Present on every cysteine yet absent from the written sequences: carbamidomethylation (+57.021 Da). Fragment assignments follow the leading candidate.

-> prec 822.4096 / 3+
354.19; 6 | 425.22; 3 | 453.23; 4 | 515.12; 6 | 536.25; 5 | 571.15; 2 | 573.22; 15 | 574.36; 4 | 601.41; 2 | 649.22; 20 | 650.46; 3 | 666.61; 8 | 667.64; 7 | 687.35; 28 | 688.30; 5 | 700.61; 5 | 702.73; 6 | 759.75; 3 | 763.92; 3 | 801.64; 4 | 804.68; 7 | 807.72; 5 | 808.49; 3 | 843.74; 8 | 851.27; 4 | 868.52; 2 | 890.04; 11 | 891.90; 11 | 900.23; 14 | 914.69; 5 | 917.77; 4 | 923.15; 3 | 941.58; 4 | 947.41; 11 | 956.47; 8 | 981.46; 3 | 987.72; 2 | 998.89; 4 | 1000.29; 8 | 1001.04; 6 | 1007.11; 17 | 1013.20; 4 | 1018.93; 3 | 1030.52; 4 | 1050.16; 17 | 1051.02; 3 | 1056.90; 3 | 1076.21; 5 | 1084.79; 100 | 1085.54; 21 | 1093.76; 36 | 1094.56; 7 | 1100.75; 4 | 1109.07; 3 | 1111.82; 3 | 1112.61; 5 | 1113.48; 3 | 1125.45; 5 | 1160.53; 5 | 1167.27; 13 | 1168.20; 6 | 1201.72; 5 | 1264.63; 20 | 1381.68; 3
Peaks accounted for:
| m/z | ion |
|---|---|
| 354.19 | b3 |
| 425.22 | a4 |
| 453.23 | b4 |
| 536.25 | b5-H2O |
| 573.22 | y5 |
| 601.41 | y11^2 |
| 687.35 | y6 |
| 688.30 | y6 13C |
| 890.04 | b17^2 |
| 900.23 | y17^2 |
| 956.47 | y18^2 |
| 1007.11 | y19^2 |
| 1201.72 | y11 |
| 1264.63 | b12 |
Best hit: (-17.03)-QNQVTILANEAVSAENINPEEAK
Confidence in the match: 99%
Other candidates: none
Modified residues: cyclisation to pyroglutamate on the N-terminus
Molecular formula: C104H169N29O40
Explained intensity: 26%
Backbone bonds with an ion: 7 of 22
Neutral mass: 2464.207 Da
Order taken from the database: Q1-Q3, L7-V12, S13-I17, P19-K23

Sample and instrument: The study asks which phosphorylation events depend on the kinase TAR1 in Chlamydomonas reinhardtii under photoautotrophic nitrogen-deficient conditions with air containing 5% CO2. Wild type, the tar1-1 mutant and a third line (C1, probably a complemented line) were sampled at 0, 0.5 and 6 h, with four replicates each, for phosphoproteomics. Sample details: organism: Chlamydomonas reinhardtii; material: cells; genotype: tar1-1 mutant; medium: photoautotrophic, nitrogen-deficient, air with 5% CO2. Digestion: trypsin. Instrument = LTQ Orbitrap. Expect fragment mass errors of up to 0.5 m/z.